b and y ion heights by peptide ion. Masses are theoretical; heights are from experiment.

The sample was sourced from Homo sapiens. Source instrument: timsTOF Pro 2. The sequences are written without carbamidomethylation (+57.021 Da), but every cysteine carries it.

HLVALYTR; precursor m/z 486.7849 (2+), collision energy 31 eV
251.150 908 b2
350.219 582 b3
439.230 462 y3
552.314 268 y4
623.351 948 y5
697.403 502 b6
722.420 999 y6
835.504 388 y7

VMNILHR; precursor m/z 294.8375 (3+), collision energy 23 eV
312.178 360 y2
392.218 449 y6++
425.262 531 y3
458.243 461 b4
538.346 727 y4
652.389 999 y5

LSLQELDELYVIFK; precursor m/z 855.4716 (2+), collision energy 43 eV
294.181 478 y2
407.265 430 y3
442.266 340 b4
506.334 266 y4
571.309 399 b5
669.397 452 y5
684.393 372 b6
782.481 303 y6
911.524 266 y7
928.462 999 b8
1026.551 728 y8
1041.546 239 b9
1139.635 388 y9
1268.677 547 y10
1303.678 436 b11
1396.736 393 y11

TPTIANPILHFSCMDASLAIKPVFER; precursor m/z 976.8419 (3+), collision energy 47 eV
300.155 687 b3
413.239 548 b4
484.277 576 b5
529.803 999 b10++
536.829 673 y9++
550.298 562 y4
647.351 423 y5
673.377 569 y12++
695.372 326 b7
775.446 728 y6
808.456 721 b8
888.530 284 y7
921.540 527 b9
928.937 638 b17++
985.479 791 b18++
1004.493 222 y17++
1058.599 312 b10
1061.035 700 y18++
1077.540 611 b20++
1166.103 513 y20++
1258.643 493 y22++

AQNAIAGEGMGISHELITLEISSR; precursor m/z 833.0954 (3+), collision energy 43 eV
314.146 526 b3
349.183 98 y3
385.183 266 b4
462.267 228 y4
498.267 130 b5
569.304 196 b6
591.310 373 y5
649.359 132 y11++
692.875 303 y12++
704.394 148 y6
749.417 230 y13++
777.928 239 y14++
805.441 517 y7
812.390 100 b9
843.448 150 y15++
871.959 683 y16++
918.525 162 y8
964.991 319 y18++
1000.452 232 b11
1000.510 999 y19++
1031.609 146 y9
1057.052 541 y20++
1092.570 260 y21++
1149.592 357 y22++
1160.652 162 y10
1297.711 107 y11
1384.743 159 y12